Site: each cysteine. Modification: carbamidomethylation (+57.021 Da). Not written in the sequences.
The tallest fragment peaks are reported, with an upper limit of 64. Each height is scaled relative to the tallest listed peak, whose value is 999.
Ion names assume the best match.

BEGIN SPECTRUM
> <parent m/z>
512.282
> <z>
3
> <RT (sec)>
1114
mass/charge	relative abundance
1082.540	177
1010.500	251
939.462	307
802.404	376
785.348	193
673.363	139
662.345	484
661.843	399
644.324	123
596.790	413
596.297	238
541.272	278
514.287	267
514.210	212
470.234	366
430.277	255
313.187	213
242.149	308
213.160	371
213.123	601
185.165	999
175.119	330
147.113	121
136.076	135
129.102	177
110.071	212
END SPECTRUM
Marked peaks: y(1) +R at 175.12, y(4) +LAA at 430.28, y(6) +QD at 673.36, y(7) +E at 802.40, y(8) +H at 939.46, y(8)++ at 470.23, y(9) +A at 1010.50, y(10)++ +A at 541.27, y(12)++ +LQ at 661.84, b(2) +IV at 213.16, y(11)-H2O++ at 596.30, y(11)-NH3++ at 596.79, a(2) at 185.17, int LQ at 242.15, int LQA at 313.19, H immonium at 110.07, y(12)++ isotope at 662.35
Ranked matches:
* IVLQAAHEQDLAAR | 0.99
Formula: C66H111N21O21
Calculated monoisotopic mass: 1533.8263 Da
Cleavages seen: 8 of 13
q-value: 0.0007
Observed mass: 1533.824 Da

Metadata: Experimental condition: material: biological traces on historical clothing; extract: SDS-PAGE single band, trypsin digest. Proteins were digested with trypsin. Recorded on Orbitrap Astral.